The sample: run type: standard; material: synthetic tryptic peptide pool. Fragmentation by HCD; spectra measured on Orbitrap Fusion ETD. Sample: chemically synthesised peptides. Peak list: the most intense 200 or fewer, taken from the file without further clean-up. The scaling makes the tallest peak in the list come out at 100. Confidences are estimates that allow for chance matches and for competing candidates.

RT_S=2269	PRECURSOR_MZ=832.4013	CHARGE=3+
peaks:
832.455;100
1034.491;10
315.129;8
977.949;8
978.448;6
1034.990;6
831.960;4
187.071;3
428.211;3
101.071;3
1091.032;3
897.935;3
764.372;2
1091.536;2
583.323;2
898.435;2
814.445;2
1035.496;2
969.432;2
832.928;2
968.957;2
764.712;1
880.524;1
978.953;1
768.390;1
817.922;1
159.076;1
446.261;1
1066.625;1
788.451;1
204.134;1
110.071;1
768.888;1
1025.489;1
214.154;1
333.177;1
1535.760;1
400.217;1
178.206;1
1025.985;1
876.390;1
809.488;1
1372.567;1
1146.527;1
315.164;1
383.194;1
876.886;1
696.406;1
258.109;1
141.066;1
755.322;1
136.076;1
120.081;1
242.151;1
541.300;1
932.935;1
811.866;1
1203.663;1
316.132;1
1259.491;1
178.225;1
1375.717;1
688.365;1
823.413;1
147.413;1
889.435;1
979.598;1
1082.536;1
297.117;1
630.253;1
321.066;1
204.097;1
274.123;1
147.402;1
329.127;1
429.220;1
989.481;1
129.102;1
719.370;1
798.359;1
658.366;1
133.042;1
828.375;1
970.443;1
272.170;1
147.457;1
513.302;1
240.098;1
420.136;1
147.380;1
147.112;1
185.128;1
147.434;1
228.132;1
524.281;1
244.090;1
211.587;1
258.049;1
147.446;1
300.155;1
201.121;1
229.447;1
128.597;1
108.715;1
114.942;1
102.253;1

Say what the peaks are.
imm(Q) at 101.071; imm(H) at 110.071; y1-H2O at 129.102; imm(C(cam)) at 133.042; y1 at 147.112; a2 at 159.076; internal AL at 185.128; b2 at 187.071; y2 at 204.134; internal QI-CO at 214.154; internal EQ-H2O at 240.098; internal QI at 242.151; internal EQ at 258.109; internal IC[Carbamidomethyl] at 274.123; b3-H2O at 297.117; internal LEG at 300.155; b3 at 315.129; y3-H2O at 315.164; b3 M+1 at 316.132; internal C[Carbamidomethyl]C[Carbamidomethyl] at 321.066; y3 at 333.177; a4 at 400.217; internal C[Carbamidomethyl]C[Carbamidomethyl]V at 420.136; b4 at 428.211; b4 M+1 at 429.220; y4 at 446.261; a5 at 513.302; b5 at 541.300; y5 at 583.323; y13^2+ at 688.365; y6 at 696.406; y14^2+ at 768.390; y14^2+ M+1 at 768.888; y7 at 809.488; y15^2+ at 817.922; y8 at 880.524; y16^2+ at 897.935; y16^2+ M+1 at 898.435; y17-NH3^2+ at 969.432; y17^2+ at 977.949; y17^2+ M+1 at 978.448; y17^2+ M+2 at 978.953; y9 at 979.598; y18^2+ at 1034.491; y18^2+ M+1 at 1034.990; y18^2+ M+2 at 1035.496; y10 at 1066.625; y19^2+ at 1091.032; y19^2+ M+1 at 1091.536; b20^2+ at 1146.527; y13 at 1375.717; y14 at 1535.760

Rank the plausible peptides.
GEQIIC[Carbamidomethyl]C[Carbamidomethyl]VC[Carbamidomethyl]GDHSVALLHLEGK (firm)

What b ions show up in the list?
b2, b3, b4, b5 and b20.

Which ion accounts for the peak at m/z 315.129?
The annotation at m/z 315.129 is b3, which stands for the first 3 residues (GEQ), charge 1+.

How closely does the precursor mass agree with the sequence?
+2.2 ppm, based on a calculated m/z of 832.3995.

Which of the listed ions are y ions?
y1, y2, y3, y4, y5, y6, y7, y8, y9, y10, y13, y14, y15, y16, y17, y18 and y19.